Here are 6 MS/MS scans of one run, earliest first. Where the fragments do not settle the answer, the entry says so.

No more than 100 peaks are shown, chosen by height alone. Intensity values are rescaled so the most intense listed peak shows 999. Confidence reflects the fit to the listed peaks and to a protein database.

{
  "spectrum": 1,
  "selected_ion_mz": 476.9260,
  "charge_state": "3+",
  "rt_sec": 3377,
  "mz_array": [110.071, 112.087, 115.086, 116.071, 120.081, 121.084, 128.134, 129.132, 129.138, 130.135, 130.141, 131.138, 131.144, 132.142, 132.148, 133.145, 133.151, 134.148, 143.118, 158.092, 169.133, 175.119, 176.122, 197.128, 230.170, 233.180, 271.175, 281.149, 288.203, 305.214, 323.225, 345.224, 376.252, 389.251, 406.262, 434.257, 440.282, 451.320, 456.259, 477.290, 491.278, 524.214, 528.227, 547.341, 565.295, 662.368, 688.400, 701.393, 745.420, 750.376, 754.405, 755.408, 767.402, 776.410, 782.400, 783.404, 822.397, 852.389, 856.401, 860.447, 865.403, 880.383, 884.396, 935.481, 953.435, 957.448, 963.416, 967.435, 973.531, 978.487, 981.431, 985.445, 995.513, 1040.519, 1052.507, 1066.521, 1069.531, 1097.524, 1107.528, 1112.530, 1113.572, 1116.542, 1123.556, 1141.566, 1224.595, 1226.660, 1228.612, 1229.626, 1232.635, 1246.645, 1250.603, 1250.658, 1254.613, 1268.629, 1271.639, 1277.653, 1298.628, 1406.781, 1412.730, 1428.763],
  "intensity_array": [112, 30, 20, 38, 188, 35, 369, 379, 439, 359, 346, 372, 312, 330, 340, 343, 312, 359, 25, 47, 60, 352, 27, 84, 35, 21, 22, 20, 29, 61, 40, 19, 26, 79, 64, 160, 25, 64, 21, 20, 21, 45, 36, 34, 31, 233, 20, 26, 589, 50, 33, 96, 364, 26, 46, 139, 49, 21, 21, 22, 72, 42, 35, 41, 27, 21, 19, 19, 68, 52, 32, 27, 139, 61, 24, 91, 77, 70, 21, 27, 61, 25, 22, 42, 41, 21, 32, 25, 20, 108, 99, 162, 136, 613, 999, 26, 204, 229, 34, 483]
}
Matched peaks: 112.087 is Imm-R-NH3, 128.134 is tag reporter, 129.132 is tag reporter, 129.138 is tag reporter, 130.135 is tag reporter, 130.141 is tag reporter, 131.138 is tag reporter, 131.144 is tag reporter, 132.142 is tag reporter, 132.148 is tag reporter, 133.145 is tag reporter, 133.151 is tag reporter, 134.148 is tag reporter, 158.092 is y1-NH3, 175.119 is y1, 176.122 is y1 M+1, 271.175 is y2-NH3, 288.203 is y2, 305.214 is intact tag, 389.251 is y3, 406.262 is a1, 434.257 is b1, 547.341 is b2, 688.400 is y6, 745.420 is y7, 865.403 is y8-NH3, 978.487 is y9-NH3, 995.513 is y9, 1040.519 is b7, 1113.572 is a8, 1123.556 is b8-H2O, 1141.566 is b8, 1428.763 is prec
Leading candidate: (tmtpro)-EIDGGLETIR with a sodium ion in place of a proton (+21.982 Da) (unlocalised) (90%)
Source protein: Electron transfer flavoprotein subunit beta (Etfb, Q68FU3); Protein positions: 165-174

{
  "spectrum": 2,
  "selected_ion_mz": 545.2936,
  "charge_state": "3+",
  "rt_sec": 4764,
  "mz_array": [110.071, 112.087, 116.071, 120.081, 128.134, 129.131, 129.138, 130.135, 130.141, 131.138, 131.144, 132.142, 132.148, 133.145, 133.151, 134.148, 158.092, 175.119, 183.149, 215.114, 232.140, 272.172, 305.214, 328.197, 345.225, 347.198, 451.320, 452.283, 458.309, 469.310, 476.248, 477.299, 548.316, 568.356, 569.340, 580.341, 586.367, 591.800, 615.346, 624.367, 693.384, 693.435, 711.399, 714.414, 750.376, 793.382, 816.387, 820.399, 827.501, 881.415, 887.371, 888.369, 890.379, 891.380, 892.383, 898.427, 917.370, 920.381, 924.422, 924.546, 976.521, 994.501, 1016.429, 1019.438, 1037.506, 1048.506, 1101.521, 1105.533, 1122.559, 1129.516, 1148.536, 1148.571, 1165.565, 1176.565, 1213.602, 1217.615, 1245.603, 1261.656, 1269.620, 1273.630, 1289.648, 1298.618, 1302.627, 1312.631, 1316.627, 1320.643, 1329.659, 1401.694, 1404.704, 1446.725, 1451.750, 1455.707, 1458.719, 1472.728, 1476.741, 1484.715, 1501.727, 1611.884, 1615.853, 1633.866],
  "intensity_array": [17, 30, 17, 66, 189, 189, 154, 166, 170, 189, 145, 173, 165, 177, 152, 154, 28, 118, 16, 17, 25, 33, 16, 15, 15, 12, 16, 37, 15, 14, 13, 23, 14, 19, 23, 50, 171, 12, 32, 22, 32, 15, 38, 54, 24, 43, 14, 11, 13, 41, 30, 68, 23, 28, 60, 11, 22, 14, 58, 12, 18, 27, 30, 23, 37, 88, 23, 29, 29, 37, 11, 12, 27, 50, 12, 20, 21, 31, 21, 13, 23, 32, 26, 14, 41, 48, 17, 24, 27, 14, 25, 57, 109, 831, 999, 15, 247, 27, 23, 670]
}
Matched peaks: 112.087 is Imm-R-NH3, 120.081 is Imm-F, 128.134 is tag reporter, 129.131 is tag reporter, 129.138 is tag reporter, 130.135 is tag reporter, 130.141 is tag reporter, 131.138 is tag reporter, 131.144 is tag reporter, 132.142 is tag reporter, 132.148 is tag reporter, 133.145 is tag reporter, 133.151 is tag reporter, 134.148 is tag reporter, 158.092 is y1-NH3, 175.119 is y1, 215.114 is y2-NH3, 232.140 is y2, 305.214 is intact tag, 328.197 is y3-NH3, 345.225 is y3, 452.283 is b1, 458.309 is y4, 569.340 is y5-NH3, 580.341 is b2, 586.367 is y5, 591.800 is y10²⁺, 793.382 is y7-NH3, 924.422 is y8-NH3, 1037.506 is y9-NH3, 1048.506 is b6, 1148.571 is a7, 1165.565 is y10-NH3, 1176.565 is b7, 1261.656 is a8, 1289.648 is b8, 1633.866 is prec
Leading candidate: (tmtpro)-FQIMSDQIIGR and a sodium ion in place of a proton (+21.982 Da), position not fixed by the fragments (90%)
Source protein: Heat shock factor-binding protein 1 (Hsbp1, Q8K3X8); Protein positions: 27-37

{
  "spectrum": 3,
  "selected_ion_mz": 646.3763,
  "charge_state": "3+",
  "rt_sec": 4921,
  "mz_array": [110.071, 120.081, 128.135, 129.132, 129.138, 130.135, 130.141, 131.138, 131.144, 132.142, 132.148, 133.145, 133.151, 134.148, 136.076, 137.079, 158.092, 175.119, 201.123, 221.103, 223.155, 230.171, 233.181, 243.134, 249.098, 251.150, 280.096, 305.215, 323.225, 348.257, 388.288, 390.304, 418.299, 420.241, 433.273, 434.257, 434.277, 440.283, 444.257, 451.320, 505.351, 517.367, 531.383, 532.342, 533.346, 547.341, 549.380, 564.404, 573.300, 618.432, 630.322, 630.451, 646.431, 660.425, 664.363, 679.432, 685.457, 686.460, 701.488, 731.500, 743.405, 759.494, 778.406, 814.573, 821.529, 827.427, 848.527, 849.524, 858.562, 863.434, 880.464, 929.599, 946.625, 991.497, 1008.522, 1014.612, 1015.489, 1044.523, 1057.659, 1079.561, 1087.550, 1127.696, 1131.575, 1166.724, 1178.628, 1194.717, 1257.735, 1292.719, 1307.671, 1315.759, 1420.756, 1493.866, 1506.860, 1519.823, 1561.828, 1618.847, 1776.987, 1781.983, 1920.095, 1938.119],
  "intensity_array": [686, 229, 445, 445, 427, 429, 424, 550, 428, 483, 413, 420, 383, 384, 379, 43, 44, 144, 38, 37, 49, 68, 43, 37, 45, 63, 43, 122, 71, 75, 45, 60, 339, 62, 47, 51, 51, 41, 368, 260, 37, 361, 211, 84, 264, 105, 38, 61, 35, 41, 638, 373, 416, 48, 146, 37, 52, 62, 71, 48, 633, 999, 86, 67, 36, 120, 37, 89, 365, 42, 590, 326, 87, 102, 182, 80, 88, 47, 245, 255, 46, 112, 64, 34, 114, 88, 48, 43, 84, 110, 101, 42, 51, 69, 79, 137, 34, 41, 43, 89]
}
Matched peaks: 110.071 is Imm-H, 128.135 is tag reporter, 129.132 is tag reporter, 129.138 is tag reporter, 130.135 is tag reporter, 130.141 is tag reporter, 131.138 is tag reporter, 131.144 is tag reporter, 132.142 is tag reporter, 132.148 is tag reporter, 133.145 is tag reporter, 133.151 is tag reporter, 134.148 is tag reporter, 158.092 is y1-NH3, 175.119 is y1, 223.155 is int. HL-CO, 243.134 is int. LE, 251.150 is int. HL, 305.215 is intact tag, 390.304 is a1, 418.299 is b1, 444.257 is y4, 517.367 is b2, 573.300 is y5, 630.322 is y6, 630.451 is b3, 731.500 is a4, 743.405 is y7, 759.494 is b4, 858.562 is b5, 863.434 is y8-NH3, 880.464 is y8, 929.599 is b6, 991.497 is y9-NH3, 1008.522 is y9, 1057.659 is b7, 1079.561 is y10, 1166.724 is a8, 1178.628 is y11, 1194.717 is b8, 1307.671 is y12, 1420.756 is y13, 1493.866 is b11, 1519.823 is y14
Leading candidate: (tmtpro)-LVLEVAQHLGEST(-h2o)VR (50%); or (tmtpro)-LVLEVAQHLGES(-h2o)TVR (35%)

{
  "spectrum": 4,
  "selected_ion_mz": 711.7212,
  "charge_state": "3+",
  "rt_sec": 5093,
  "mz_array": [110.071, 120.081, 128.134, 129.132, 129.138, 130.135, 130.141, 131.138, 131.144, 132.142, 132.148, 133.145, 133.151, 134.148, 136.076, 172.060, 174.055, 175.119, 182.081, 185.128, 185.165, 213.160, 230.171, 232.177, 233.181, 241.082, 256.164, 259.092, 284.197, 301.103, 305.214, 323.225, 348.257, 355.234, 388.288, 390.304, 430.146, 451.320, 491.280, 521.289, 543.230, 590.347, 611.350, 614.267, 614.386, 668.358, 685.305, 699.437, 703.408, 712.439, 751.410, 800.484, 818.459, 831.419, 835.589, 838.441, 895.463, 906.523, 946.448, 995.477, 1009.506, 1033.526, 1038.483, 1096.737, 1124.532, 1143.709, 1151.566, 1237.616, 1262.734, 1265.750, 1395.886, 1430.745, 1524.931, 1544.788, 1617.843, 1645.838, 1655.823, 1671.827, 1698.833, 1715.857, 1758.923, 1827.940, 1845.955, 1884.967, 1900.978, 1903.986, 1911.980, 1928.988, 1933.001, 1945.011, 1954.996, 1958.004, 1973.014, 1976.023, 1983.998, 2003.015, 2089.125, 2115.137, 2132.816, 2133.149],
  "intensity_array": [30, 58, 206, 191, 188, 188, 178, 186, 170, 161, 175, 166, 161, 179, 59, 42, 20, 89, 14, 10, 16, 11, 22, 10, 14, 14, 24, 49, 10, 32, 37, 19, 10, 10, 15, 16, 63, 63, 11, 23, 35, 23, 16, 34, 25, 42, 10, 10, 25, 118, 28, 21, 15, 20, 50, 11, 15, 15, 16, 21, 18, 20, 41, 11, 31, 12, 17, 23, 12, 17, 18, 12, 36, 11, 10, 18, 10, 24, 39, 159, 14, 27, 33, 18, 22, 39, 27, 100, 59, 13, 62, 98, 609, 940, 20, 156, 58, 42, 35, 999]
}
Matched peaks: 120.081 is Imm-F, 128.134 is tag reporter, 129.132 is tag reporter, 129.138 is tag reporter, 130.135 is tag reporter, 130.141 is tag reporter, 131.138 is tag reporter, 131.144 is tag reporter, 132.142 is tag reporter, 132.148 is tag reporter, 133.145 is tag reporter, 133.151 is tag reporter, 134.148 is tag reporter, 175.119 is y1, 305.214 is intact tag, 390.304 is a1, 699.437 is b4-H2O, 703.408 is y6, 800.484 is b5-H2O, 1038.483 is y10-NH3, 1151.566 is y11-NH3, 1430.745 is b11, 1544.788 is b12, 1617.843 is a13, 1645.838 is b13, 1698.833 is y16-NH3, 1715.857 is y16, 1758.923 is b14, 1827.940 is b15-H2O, 1845.955 is b15, 2133.149 is prec
Leading candidate: (tmtpro)-LPTTTFIGGSENTLSLR + a sodium ion in place of a proton (+21.982 Da) (site open) (40%)

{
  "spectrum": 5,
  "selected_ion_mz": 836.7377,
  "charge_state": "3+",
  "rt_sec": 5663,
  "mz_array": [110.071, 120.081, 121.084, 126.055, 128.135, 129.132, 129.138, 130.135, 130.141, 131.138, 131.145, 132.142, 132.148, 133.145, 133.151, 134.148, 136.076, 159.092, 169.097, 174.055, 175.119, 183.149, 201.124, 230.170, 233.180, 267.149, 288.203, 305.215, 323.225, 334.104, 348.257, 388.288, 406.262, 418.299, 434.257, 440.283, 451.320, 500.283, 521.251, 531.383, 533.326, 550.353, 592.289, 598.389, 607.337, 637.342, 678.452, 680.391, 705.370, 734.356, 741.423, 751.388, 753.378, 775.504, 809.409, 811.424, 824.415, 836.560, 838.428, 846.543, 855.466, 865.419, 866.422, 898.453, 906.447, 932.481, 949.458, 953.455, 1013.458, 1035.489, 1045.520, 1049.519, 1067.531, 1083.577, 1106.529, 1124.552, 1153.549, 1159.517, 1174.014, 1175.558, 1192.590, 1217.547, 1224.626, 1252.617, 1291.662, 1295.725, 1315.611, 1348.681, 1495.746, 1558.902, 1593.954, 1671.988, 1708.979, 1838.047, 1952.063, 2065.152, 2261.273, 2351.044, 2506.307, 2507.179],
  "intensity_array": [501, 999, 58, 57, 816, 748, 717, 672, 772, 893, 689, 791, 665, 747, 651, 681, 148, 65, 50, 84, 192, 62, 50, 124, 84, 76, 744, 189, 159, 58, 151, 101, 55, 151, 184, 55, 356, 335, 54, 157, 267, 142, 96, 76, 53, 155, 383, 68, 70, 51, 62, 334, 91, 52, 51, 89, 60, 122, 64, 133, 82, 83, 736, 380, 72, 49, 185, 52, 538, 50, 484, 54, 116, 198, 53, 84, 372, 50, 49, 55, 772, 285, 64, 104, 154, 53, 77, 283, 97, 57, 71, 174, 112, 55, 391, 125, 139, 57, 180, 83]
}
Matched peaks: 110.071 is Imm-H, 120.081 is Imm-F, 121.084 is Imm-F M+1, 128.135 is tag reporter, 129.132 is tag reporter, 129.138 is tag reporter, 130.135 is tag reporter, 130.141 is tag reporter, 131.138 is tag reporter, 131.145 is tag reporter, 132.142 is tag reporter, 132.148 is tag reporter, 133.145 is tag reporter, 133.151 is tag reporter, 134.148 is tag reporter, 159.092 is Imm-W, 175.119 is y1, 288.203 is y2, 305.215 is intact tag, 334.104 is int. W(diox)D, 406.262 is a1, 434.257 is b1, 500.283 is y4, 533.326 is b2, 637.342 is y5, 734.356 is y6-NH3, 751.388 is b3, 838.428 is a4, 866.422 is b4, 898.453 is y7, 949.458 is b5-CH4SO, 1013.458 is b5, 1045.520 is y8, 1153.549 is b7-CH4SO, 1175.558 is y9-NH3, 1192.590 is y9, 1217.547 is b7, 1252.617 is b8-CH4SO, 1291.662 is y10, 1348.681 is y11, 1495.746 is y12
Leading candidate: (tmtpro)-EVW(diox)DM(ox)FGVFFFNHPDLR (90%)
Elemental formula: C112[13C]7H163N25[15N]2O31S; Mass error: +0.3 ppm; Order taken from the database: F11-N12, P14-D15

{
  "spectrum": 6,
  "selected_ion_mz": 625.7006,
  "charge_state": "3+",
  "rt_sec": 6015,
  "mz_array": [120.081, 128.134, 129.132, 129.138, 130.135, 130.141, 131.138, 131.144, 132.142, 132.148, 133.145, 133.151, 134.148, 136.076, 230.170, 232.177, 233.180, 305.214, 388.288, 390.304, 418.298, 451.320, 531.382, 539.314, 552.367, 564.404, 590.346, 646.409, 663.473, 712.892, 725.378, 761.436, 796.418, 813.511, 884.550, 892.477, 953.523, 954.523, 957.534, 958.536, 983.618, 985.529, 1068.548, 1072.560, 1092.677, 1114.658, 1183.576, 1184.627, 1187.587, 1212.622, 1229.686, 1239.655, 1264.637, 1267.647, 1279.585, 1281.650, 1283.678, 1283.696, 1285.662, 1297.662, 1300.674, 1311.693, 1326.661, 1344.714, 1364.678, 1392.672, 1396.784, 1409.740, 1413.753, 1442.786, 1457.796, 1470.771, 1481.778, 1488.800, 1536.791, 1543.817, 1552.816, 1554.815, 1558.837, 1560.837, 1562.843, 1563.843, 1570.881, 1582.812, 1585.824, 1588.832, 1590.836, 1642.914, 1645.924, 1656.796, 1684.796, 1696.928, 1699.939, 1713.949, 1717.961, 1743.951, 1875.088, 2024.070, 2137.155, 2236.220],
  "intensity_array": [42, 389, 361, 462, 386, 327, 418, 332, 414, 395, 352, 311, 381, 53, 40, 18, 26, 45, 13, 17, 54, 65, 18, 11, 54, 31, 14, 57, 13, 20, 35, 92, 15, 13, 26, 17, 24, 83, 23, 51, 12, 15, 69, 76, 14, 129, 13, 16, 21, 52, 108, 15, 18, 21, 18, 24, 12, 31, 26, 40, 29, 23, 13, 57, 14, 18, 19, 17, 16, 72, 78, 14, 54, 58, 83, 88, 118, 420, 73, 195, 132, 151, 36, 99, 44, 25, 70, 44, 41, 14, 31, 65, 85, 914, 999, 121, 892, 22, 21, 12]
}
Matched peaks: -
Leading candidate: unknown

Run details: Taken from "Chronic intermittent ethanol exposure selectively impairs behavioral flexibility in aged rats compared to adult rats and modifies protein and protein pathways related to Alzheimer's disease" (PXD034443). Taxonomy: Rattus norvegicus. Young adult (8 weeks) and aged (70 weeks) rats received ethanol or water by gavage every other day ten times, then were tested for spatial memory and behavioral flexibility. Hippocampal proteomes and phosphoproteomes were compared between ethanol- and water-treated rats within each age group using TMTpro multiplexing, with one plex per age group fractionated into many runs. The peptides result from digestion with trypsin. Spectra were acquired on Q Exactive HF.